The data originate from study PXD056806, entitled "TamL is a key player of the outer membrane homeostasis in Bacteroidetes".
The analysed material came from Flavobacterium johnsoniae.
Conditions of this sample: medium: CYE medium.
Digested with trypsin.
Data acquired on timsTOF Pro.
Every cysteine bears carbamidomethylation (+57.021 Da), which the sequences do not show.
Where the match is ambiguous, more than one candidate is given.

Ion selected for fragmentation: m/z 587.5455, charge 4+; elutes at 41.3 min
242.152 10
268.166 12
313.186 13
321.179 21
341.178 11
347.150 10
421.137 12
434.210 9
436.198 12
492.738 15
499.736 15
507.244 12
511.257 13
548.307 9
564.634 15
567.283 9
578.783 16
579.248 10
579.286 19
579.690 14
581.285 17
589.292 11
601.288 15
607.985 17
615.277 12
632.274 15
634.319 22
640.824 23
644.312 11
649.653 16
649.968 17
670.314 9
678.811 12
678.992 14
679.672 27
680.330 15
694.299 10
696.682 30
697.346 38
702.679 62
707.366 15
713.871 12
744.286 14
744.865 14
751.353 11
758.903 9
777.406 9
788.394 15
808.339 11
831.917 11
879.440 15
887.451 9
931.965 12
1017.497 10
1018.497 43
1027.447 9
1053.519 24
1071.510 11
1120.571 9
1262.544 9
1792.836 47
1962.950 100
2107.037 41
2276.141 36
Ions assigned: 321.179 y3 +SSK | 436.198 y4 +N[Deamidated] | 777.406 y7 +DLI | 578.783 y10++ +HNQ | 788.394 y13++ +YKQ | 831.917 y14++ +S | 931.965 y16++ +AE | 678.992 y18+++ +AT | 1053.519 y19++ +A | 702.679 y19+++ | 2276.141 y21 +GL | 242.152 b3 +AGL | 313.186 b4 +A | 887.451 y8-H2O | 579.286 y10++ M+1
Possible sequences:
1. AGLAATAESYKQHNQDLIN[Deamidated]SSK	0.70
2. AGLAATAESYKQHN[Deamidated]QDLINSSK	0.05
3. something unlisted	0.25
Precursor neutral mass: 2346.153 Da